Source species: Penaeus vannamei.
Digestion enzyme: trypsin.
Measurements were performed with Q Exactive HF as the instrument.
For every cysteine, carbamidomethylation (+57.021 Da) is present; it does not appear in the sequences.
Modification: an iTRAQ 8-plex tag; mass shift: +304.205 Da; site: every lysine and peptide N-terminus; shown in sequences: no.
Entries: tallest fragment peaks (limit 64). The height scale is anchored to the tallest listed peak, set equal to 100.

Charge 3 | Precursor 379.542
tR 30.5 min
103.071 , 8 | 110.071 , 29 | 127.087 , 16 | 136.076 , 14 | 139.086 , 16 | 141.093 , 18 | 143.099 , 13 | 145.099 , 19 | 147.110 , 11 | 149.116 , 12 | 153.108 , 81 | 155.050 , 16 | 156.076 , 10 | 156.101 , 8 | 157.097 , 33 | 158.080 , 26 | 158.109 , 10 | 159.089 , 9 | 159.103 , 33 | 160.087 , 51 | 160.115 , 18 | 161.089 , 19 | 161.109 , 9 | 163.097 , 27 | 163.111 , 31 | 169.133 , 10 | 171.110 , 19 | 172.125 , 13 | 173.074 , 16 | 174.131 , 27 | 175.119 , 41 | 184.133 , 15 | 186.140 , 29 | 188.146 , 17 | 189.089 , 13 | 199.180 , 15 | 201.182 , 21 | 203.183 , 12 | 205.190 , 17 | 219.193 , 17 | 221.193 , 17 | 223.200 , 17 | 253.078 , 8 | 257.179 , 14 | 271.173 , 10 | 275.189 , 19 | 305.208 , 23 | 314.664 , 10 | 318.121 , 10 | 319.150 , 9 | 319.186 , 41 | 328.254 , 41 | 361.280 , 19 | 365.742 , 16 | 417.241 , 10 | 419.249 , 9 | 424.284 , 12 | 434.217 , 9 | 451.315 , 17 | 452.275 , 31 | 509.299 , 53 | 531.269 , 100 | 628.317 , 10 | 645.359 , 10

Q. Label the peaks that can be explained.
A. y1 = 175.119 | intact tag = 305.208 | y5^2 = 314.664 | y2-NH3 = 318.121 | a1 = 424.284 | y3 = 434.217 | b1 = 452.275 | b2 = 509.299 | y4 = 531.269 | y5 = 628.317

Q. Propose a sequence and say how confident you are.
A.
  FGPPVCR (98%)

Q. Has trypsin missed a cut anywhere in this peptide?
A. Zero missed sites.

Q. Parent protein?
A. Crustin-like protein (C7M84_013518, A0A3R7SND6), residues 225 to 231; number of other genes with the same peptide: 1.

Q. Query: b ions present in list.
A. b1 and b2.

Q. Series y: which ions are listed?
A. y1, y3, y4 and y5.